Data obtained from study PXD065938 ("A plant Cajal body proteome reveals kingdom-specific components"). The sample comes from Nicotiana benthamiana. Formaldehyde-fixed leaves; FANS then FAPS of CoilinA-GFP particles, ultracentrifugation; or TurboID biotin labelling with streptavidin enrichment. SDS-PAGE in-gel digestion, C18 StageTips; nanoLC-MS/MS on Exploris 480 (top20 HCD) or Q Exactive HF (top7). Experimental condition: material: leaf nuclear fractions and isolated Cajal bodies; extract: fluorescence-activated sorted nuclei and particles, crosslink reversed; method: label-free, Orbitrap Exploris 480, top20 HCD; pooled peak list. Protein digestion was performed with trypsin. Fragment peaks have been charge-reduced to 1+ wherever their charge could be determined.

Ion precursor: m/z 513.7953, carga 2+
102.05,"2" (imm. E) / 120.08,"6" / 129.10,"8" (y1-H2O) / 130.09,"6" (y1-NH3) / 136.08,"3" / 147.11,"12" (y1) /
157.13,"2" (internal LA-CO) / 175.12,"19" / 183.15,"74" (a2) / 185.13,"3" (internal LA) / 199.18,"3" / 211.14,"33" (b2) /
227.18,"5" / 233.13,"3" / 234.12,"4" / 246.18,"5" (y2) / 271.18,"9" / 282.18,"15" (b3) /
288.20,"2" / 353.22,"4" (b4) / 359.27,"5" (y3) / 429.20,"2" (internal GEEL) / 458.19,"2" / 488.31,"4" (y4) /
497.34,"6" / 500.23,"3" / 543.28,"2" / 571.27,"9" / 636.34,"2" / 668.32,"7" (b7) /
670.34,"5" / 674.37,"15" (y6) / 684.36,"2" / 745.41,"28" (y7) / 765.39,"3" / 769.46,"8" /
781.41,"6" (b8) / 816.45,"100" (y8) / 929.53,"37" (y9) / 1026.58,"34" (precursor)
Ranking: {"PLAAGEELVK": "99%"}
PTMs: none
Molecular formula: C46H79N11O15
Monoisotopic mass: 1025.5757 Da
Precursor mass error: +0.3 ppm
Share of listed intensity explained: 81%
Bonds covered: 8 of 9
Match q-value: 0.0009
Residues whose order the peaks leave open: G5-E6